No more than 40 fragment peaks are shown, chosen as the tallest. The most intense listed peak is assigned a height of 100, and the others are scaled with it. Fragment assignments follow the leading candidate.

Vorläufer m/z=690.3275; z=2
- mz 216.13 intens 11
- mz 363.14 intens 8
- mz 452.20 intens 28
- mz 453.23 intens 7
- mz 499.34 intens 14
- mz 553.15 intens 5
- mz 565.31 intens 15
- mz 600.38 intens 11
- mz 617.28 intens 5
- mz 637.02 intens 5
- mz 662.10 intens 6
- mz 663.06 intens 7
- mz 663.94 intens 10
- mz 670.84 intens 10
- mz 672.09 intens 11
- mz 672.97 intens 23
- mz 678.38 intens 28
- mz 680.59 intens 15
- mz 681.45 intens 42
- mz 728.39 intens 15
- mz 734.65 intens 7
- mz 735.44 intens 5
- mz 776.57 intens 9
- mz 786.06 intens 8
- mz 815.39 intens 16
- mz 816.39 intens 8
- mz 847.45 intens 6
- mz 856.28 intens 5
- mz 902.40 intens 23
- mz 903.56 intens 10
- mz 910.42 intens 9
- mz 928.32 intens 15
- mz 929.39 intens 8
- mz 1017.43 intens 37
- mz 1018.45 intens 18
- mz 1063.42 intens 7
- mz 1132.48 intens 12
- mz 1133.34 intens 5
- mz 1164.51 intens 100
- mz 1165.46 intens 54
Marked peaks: 216.13 [b2]; 363.14 [b3]; 452.20 [y4]; 453.23 [y4 isotope]; 565.31 [y5]; 681.45 [precursor-H2O(2+)]; 728.39 [y6]; 815.39 [y7]; 816.39 [y7 isotope]; 902.40 [y8]; 903.56 [y8 isotope]; 910.42 [b8-H2O]; 928.32 [b8]; 929.39 [b8 isotope]; 1017.43 [y9]; 1018.45 [y9 isotope]; 1132.48 [b10]; 1133.34 [b10 isotope]; 1164.51 [y10]; 1165.46 [y10 isotope]
Proposed peptides: {"SQFDSSYIGFTK": "99%"}
Mods: none
Calculated mass: 1378.6405 Da
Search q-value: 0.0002
Protein: Uncharacterized protein (KP509_07G021900, A0A8T2U994)
Protein positions: 178-189
Observed mass: 1378.640 Da
Stretches of unproven order: S1-Q2, G9-F10, T11-K12

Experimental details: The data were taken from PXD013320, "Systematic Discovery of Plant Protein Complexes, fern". Sample species: Ceratopteris richardii. Experimental condition: run type: fraction series; material: frond extract; extract: native extract, size exclusion chromatography. Proteins were proteolysed with trypsin. These spectra were measured on Orbitrap Fusion. Expect fragment mass errors of up to 0.5 m/z.